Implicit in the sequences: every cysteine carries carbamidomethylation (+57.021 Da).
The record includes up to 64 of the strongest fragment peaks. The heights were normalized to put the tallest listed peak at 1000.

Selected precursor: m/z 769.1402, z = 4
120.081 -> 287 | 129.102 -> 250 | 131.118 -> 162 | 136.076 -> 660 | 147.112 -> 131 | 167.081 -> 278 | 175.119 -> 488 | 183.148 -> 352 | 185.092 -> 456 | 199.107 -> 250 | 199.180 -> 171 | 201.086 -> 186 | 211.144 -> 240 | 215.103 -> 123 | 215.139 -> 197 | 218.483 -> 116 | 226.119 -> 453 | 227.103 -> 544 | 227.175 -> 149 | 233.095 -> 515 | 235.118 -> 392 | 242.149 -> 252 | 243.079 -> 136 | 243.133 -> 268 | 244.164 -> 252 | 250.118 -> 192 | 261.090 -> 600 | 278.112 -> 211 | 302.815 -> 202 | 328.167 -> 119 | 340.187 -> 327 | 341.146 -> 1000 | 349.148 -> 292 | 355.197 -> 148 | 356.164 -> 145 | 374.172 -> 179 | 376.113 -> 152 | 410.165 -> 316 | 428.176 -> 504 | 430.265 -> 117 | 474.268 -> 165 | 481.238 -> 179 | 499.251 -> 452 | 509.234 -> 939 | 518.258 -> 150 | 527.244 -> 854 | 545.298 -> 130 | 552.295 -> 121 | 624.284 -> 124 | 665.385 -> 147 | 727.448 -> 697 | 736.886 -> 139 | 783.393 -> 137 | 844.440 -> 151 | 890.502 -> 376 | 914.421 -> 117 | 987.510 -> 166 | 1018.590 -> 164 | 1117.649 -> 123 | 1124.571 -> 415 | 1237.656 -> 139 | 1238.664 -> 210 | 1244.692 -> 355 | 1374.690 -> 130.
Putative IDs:
* LQDSPLEMLSVPEYPHLHANHLFMVR, probability 90%
Mods: none
Formula: C139H213N37O38S2
Monoisotopic mass: 3072.5314 Da
Share of listed intensity explained: 17%
Source protein: UDP-4-amino-4-deoxy-L-arabinose--oxoglutarate aminotransferase (arnB, B4ETL5)
Neutral mass: 3072.532 Da
Peak annotations: 175.119: y(1)+, 552.295: y(4)+, 665.385: y(5)+, 987.510: y(8)+, 1124.571: y(9)+, 1237.656: y(10)+, 242.149: b(2)+, 783.393: b(7)+, 914.421: b(8)+, 120.081: Imm-F, 136.076: Imm-Y, 1238.664: y(10)+ isotope

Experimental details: The study's record names Candida albicans and Proteus mirabilis HI4320. Conditions of this sample: strain: HI4320; medium: KBM cell culture medium; treatment: none (unconditioned medium); time: 5 h. For digestion, trypsin was used. MS used: Q Exactive HF.